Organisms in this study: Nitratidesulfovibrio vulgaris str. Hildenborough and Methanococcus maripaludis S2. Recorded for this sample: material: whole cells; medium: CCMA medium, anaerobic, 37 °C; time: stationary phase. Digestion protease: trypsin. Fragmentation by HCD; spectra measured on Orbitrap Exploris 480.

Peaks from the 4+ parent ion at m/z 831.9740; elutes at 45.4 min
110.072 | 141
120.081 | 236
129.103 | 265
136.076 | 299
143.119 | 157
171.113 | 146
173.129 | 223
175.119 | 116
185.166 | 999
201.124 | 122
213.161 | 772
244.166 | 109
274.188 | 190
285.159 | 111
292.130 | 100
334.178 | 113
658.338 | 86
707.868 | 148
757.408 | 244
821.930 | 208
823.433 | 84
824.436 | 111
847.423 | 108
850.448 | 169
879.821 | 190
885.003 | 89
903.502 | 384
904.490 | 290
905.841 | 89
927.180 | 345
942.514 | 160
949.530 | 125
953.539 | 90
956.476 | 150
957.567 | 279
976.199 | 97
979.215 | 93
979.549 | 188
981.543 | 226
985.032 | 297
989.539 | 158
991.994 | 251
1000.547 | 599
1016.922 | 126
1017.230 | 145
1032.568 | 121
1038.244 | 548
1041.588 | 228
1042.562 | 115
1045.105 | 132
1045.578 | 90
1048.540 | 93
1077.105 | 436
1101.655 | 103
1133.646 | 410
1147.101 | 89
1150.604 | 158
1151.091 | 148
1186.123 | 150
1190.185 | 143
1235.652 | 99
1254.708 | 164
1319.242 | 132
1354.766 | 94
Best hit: IVIGYAAEEILALAEKEKVDLIIM[Oxidation]GTHGRR
Conf.: 99%
Elemental formula: C148H250N40O44S | Precursor mass error: +11.8 ppm | Matched intensity: 57% | Backbone bonds with an ion: 15 of 29 | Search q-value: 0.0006 | Protein match: Universal stress protein (DVU_1030, Q72D99) | Residues: 89-118 | Taxon: Nitratidesulfovibrio vulgaris | Observed mass: 3323.867 Da
Fragment assignments: immonium H at 110.072; immonium Y at 136.076; internal IG-CO at 143.119; internal IG at 171.113; y1 at 175.119; a2 at 185.166; b2 at 213.161; internal GYA at 292.130; internal IGY at 334.178; y23³⁺ at 879.821; y15²⁺ at 885.003; y24³⁺ at 903.502; y25³⁺ at 927.180; y16²⁺ at 949.530; y26³⁺ at 981.543; y17²⁺ at 985.032; y27³⁺ at 1000.547; y18-H2O²⁺ at 1032.568; y28³⁺ at 1038.244; y18²⁺ at 1041.588; y19-CH4SO²⁺ at 1045.105; y19²⁺ at 1077.105; y20²⁺ at 1133.646; y21²⁺ at 1190.185; y22²⁺ at 1254.708; y23²⁺ at 1319.242; y24²⁺ at 1354.766